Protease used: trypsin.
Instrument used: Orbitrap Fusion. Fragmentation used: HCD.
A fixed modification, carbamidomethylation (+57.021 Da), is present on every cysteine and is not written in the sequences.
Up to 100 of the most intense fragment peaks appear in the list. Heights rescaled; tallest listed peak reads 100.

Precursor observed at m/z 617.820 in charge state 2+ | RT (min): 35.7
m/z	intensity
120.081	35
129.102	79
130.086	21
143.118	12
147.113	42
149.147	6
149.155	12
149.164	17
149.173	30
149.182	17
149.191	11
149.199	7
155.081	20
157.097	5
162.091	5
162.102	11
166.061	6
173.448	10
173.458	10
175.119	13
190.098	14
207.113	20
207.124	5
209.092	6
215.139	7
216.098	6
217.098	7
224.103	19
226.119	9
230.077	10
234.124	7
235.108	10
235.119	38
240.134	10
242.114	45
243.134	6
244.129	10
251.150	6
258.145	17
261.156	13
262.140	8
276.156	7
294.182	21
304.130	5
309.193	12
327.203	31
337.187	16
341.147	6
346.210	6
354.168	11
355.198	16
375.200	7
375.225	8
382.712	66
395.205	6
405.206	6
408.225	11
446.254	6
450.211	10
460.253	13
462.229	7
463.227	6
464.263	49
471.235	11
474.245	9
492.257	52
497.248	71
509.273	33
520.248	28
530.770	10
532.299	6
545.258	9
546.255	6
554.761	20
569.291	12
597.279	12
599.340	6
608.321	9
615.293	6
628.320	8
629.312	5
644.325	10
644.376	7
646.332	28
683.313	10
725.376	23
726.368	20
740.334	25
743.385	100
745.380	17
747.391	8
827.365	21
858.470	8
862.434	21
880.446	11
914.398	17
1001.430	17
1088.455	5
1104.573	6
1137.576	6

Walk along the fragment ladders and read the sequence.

Precursor m/z = 617.820, charge = 2+, neutral mass = 1233.625 Da.

y ions: C-terminus first, starting mass water plus a proton (19.018):
y1 147.113: +128.095 = K
y2 294.182: +147.069 = F
y3 408.225: +114.043 = N
y4 509.273: +101.048 = T
y5 646.332: +137.059 = H
y6 743.385: +97.053 = P
y7 880.446: +137.061 = H
y ion 1137.576: +257.130 = a gap that fits A + W, or E + K, or R + T (order open)
From the last y ion to the whole peptide (MH+): 97.06 = P

Starting from a proton (1.007), the b series reads from the N-terminus:
b2 155.081: +154.074 = a gap that fits G + P (order open)
b3 242.114: +87.033 = S
b4 355.198: +113.084 = L/I
b5 492.257: +137.059 = H
b7 726.368: +234.111 = a gap that fits A + Y, or F + S, or H + P (order open)

The complement of y 1137.576 lies 57.02 from b 155.081: G

The peptide comes out as PGSIHPHTNFK, calculated mass 1233.625 Da. The ladders do not distinguish L from I.

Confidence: near certain, 99%
What each peak is:
m/z 120.081: imm F
m/z 129.102: y1-H2O
m/z 130.086: y1-NH3
m/z 147.113: y1
m/z 155.081: b2
m/z 224.103: b3-H2O
m/z 240.134: internal GSI-H2O
m/z 242.114: b3
m/z 258.145: internal GSI
m/z 294.182: y2
m/z 327.203: a4
m/z 337.187: b4-H2O
m/z 355.198: b4
m/z 395.205: internal GSIH
m/z 405.206: b8-H2O²⁺
m/z 408.225: y3
m/z 450.211: internal PHTN
m/z 462.229: b9-H2O²⁺
m/z 464.263: a5
m/z 471.235: b9²⁺
m/z 474.245: b5-H2O
m/z 492.257: b5
m/z 509.273: y4
m/z 569.291: y10²⁺
m/z 597.279: internal PHTNF
m/z 628.320: y5-H2O
m/z 646.332: y5
m/z 725.376: y6-H2O
m/z 726.368: b7
m/z 743.385: y6
m/z 862.434: y7-H2O
m/z 880.446: y7
m/z 1137.576: y10